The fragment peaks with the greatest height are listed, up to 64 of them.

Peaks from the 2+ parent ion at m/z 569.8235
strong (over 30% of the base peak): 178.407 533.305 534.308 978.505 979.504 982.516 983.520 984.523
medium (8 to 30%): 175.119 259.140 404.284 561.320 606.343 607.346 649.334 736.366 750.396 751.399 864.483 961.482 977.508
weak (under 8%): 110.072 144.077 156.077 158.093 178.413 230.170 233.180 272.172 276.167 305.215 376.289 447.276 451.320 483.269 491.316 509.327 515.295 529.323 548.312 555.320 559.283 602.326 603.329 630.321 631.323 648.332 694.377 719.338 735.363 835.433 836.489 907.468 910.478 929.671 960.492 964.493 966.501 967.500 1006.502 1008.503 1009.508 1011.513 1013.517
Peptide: (tmtpro)-VSN(deam)SGITR - secure
Modifications: a TMTpro tag on the N-terminus and deamidation on N3 | Elemental formula: C41[13C]7H84N12[15N]2O17 | Monoisotopic mass: 1137.6314 Da | Explained intensity: 25% | Bond coverage: 6 of 7 | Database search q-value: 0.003 | Protein match: T-complex protein 1 subunit delta (CCT4, P50991) | Location: 233-240 | Protein's organism: Homo sapiens | Neutral mass: 1137.632 Da | Residues whose order the peaks leave open: S4-G5
Peak assignments: 158.093 = y1-NH3, 175.119 = y1, 259.140 = y2-NH3, 276.167 = y2, 305.215 = whole tag, 376.289 = a1, 404.284 = b1, 491.316 = b2, 515.295 = y5-H2O, 533.305 = y5, 606.343 = b3, 630.321 = y6-H2O, 648.332 = y6, 735.363 = y7, 750.396 = b5

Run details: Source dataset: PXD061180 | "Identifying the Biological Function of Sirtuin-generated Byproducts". Source organism: Homo sapiens. Recorded for this sample: strain: HCT116; material: cell lysate; extract: soluble fraction after 48-58 °C heat gradient; multiplexed treatments: water control, O-acetyl-ADP-ribose, ADP-ribose, nicotinamide, NAD, AMP (1 mM each). The protease here was trypsin. MS2 spectra: HCD, acquired on Orbitrap Fusion Lumos.